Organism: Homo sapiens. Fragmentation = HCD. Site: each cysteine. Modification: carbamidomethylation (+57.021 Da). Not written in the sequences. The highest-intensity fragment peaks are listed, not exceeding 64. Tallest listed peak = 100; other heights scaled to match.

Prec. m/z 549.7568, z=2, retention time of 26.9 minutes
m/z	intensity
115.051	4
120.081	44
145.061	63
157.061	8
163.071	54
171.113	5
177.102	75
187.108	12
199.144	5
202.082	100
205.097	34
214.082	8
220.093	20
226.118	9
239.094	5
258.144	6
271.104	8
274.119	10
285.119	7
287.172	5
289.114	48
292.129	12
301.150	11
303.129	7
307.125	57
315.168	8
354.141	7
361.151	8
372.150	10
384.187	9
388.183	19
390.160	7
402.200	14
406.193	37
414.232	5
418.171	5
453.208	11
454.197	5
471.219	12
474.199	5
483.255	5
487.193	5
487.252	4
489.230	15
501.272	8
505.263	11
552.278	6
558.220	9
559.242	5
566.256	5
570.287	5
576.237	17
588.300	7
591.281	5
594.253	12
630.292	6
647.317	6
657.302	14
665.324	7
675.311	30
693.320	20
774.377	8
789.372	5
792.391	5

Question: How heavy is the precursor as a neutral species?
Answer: It is 1097.499 Da, since (m/z − 1.00728) × 2 gives that value.

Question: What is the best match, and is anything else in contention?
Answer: GFSSGSAVVSGGS (confidence 99%)

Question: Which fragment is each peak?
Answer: 115.051 int GG, 120.081 immonium F, 145.061 y2-H2O, 163.071 y2, 171.113 int AV, 177.102 a2, 187.108 int VS, 199.144 int VV, 202.082 y3-H2O, 205.097 b2, 220.093 y3, 258.144 int SAV, 274.119 b3-H2O, 289.114 y4-H2O, 292.129 b3, 301.150 int VSGG, 303.129 int SGSA, 307.125 y4, 315.168 int GSAV, 361.151 b4-H2O, 388.183 y5-H2O, 406.193 y5, 418.171 b5-H2O, 487.252 y6-H2O, 505.263 y6, 566.256 a7, 576.237 b7-H2O, 594.253 b7, 665.324 a8, 675.311 b8-H2O, 693.320 b8, 774.377 b9-H2O, 789.372 y10-H2O, 792.391 b9